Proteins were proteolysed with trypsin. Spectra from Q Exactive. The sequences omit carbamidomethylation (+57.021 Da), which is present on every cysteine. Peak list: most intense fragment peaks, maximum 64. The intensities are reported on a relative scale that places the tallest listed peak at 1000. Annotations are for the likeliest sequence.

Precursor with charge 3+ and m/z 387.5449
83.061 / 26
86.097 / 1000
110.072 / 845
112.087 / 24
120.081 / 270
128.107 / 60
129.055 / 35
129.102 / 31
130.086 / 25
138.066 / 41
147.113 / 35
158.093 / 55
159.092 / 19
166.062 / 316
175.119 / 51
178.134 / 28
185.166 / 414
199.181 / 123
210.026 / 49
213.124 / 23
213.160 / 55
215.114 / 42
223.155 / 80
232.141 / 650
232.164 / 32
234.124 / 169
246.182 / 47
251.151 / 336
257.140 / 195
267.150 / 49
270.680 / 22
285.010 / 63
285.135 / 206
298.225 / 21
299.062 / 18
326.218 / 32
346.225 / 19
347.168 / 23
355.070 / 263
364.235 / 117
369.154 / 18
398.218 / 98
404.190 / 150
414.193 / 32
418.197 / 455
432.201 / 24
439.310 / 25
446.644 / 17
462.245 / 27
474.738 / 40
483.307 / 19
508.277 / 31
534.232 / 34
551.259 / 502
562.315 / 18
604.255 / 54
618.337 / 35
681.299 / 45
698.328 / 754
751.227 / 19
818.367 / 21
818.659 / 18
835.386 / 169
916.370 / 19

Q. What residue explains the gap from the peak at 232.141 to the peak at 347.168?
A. The match is aspartate (D): gap 115.027, residue mass 115.027.

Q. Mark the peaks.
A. y1 = 175.119; y2 = 232.141; y3 = 347.168; y4 = 404.190; y5 = 551.259; y6 = 698.328; y7 = 835.386; y7(2+) = 418.197; y8(2+) = 474.738; b2 = 213.160; y1-NH3 = 158.093; y2-NH3 = 215.114; y5-NH3 = 534.232; y6-NH3 = 681.299; y7-NH3 = 818.367; a2 = 185.166; IH-CO internal = 223.155; IH internal = 251.151; HF-CO internal = 257.140; HF internal = 285.135; IIH internal = 364.235; IHF internal = 398.218; HFF internal = 432.201; Imm-L/I = 86.097; Imm-H = 110.072; Imm-R-NH3 = 112.087; Imm-F = 120.081

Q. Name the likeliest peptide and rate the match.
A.
1. VIIHFFGDGR (confidence 0.99)

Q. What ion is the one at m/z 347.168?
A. The peak at m/z 347.168 is y3: the last 3 residues (DGR), charge 1+.